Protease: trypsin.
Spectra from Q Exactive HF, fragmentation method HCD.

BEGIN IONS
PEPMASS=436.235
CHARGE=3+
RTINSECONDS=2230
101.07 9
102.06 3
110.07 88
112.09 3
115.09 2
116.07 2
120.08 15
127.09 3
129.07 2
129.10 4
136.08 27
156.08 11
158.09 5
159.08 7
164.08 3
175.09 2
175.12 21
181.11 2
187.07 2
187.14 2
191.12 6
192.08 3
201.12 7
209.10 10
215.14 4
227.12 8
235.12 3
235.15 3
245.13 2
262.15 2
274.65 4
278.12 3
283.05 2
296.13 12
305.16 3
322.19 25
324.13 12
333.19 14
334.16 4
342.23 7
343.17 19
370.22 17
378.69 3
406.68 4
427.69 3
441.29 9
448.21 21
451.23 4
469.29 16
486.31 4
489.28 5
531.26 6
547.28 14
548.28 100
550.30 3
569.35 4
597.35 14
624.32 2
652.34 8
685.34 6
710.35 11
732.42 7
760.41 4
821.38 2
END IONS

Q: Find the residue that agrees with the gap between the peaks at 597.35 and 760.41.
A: Delta = 163.06; match: tyrosine (Y) (residue mass 163.06).

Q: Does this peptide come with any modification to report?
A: None.

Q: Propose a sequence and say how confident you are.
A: RGGVVQYVDASR
Chance of being right: 99%

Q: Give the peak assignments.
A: 101.07 immonium Q | 112.09 immonium R-NH3 | 136.08 immonium Y | 158.09 y1-NH3 | 175.12 y1 | 235.15 b5^2 | 245.13 y2-NH3 | 262.15 y2 | 333.19 y3 | 342.23 a4 | 370.22 b4 | 441.29 a5 | 448.21 y4 | 469.29 b5 | 547.28 y5 | 569.35 a6 | 597.35 b6 | 710.35 y6 | 732.42 a7 | 760.41 b7 | 821.38 y7-NH3

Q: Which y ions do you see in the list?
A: y1, y2, y3, y4, y5 and y6.